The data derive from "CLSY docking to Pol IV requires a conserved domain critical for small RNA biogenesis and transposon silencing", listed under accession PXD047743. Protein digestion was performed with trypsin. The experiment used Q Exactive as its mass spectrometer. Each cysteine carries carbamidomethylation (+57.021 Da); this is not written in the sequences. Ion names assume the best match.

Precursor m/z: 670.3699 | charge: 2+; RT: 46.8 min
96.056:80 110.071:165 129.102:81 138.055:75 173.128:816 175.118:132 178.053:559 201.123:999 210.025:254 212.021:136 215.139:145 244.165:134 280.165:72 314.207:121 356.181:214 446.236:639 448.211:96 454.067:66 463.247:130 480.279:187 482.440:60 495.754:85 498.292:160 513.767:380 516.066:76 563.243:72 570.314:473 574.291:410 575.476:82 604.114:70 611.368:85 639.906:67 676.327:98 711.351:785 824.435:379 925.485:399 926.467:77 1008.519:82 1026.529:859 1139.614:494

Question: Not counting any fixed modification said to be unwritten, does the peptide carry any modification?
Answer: The answer is no.

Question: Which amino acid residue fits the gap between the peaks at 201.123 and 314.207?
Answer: They sit 113.084 apart, and that matches leucine or isoleucine (L/I) (residue mass 113.084).

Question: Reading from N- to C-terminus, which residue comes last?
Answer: The residue is arginine (R).

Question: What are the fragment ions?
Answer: imm H 110.071; a2 173.128; y1 175.118; b2 201.123; internal-IT 215.139; b3 314.207; y6++ 356.181; y4 446.236; y8++ 463.247; b5-H2O 498.292; y9++ 513.767; y10++ 570.314; y5 574.291; b6-H2O 611.368; y6 711.351; y7 824.435; y8 925.485; y9-H2O 1008.519; y9 1026.529; y10 1139.614

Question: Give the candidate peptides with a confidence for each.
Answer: TVITTIHQPSSR
P(correct): 0.99

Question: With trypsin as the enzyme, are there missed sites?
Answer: No site was missed.

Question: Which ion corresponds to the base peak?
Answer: The identity of the m/z 201.123 peak is b2: the first 2 residues (TV), charge 1+.

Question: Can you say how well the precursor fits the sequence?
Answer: With a calculated m/z of 670.3701, the error comes to -0.2 ppm.